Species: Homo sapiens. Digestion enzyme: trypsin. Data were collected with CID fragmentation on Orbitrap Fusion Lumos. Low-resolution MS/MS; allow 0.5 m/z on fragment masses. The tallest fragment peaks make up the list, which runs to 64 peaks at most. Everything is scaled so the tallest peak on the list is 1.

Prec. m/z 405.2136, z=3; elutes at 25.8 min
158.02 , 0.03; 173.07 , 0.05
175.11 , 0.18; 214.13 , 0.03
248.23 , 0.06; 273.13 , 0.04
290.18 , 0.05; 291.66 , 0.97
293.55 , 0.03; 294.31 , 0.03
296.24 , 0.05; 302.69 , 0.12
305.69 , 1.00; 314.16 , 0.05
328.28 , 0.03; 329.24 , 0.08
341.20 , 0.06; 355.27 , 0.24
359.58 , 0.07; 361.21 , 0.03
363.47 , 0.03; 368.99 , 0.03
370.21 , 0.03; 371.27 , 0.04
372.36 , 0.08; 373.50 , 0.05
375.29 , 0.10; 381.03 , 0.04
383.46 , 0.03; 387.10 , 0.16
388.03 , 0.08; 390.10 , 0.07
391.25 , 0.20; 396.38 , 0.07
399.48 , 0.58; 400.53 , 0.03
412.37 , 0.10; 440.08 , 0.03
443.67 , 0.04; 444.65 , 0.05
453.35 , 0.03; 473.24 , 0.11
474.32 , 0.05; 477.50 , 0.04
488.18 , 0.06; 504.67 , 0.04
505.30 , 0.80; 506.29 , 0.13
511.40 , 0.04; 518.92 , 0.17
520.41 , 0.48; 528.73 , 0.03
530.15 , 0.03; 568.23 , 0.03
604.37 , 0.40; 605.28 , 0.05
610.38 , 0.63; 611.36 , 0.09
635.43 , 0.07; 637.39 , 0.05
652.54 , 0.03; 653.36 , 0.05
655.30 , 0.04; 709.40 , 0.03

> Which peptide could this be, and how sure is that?
(+229.16)-WGHVNTDR (firm, 99%)

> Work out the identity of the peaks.
| m/z | ion |
|---|---|
| 175.11 | y1 |
| 273.13 | y2-17 |
| 290.18 | y2 |
| 302.69 | y5^2+ |
| 305.69 | b3^2+ |
| 355.27 | b4^2+ |
| 371.27 | y6^2+ |
| 391.25 | y3 |
| 399.48 | p-18^3+ |
| 412.37 | b5^2+ |
| 473.24 | b2 |
| 505.30 | y4 |
| 506.29 | y4 M+1 |
| 520.41 | b7^2+ |
| 604.37 | y5 |
| 605.28 | y5 M+1 |
| 610.38 | b3 |
| 611.36 | b3 M+1 |
| 709.40 | b4 |

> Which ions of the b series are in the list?
b2, b3, b4, b5 and b7.

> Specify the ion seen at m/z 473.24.
Identity of m/z 473.24: b2 - the first 2 residues (WG), charge 1+.

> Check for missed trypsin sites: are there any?
No.

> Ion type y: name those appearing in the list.
y1, y2, y3, y4, y5 and y6.